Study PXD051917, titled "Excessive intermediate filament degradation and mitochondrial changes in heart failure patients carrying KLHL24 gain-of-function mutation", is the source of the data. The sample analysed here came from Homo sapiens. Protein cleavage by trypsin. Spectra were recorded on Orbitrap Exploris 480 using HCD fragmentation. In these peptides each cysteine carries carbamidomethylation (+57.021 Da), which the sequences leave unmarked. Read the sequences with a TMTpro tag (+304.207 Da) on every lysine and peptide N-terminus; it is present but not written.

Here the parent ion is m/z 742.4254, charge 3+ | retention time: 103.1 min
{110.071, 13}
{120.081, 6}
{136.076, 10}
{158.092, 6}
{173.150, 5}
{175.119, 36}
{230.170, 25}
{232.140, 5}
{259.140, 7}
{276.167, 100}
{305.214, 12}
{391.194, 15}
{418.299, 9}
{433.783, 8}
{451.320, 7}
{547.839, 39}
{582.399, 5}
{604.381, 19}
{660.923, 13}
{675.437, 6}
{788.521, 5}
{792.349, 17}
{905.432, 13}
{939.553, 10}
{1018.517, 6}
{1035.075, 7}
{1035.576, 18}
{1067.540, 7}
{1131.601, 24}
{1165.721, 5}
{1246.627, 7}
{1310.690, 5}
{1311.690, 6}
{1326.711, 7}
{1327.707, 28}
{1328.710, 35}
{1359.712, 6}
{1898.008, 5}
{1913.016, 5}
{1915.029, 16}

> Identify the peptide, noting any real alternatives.
KEIDLLLGQTDDTR 99%

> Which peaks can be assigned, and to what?
158.09 (y1-NH3), 175.12 (y1), 259.14 (y2-NH3), 276.17 (y2), 305.21 (whole tag), 391.19 (y3), 433.78 (b2(2+)), 547.84 (b4(2+)), 604.38 (b5(2+)), 660.92 (b6(2+)), 792.35 (y7), 905.43 (y8), 1018.52 (y9), 1131.60 (y10), 1246.63 (y11), 1359.71 (y12)

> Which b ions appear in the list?
b2, b4, b5 and b6.

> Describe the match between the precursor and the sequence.
Calculated m/z 742.4259 implies an error of -0.7 ppm.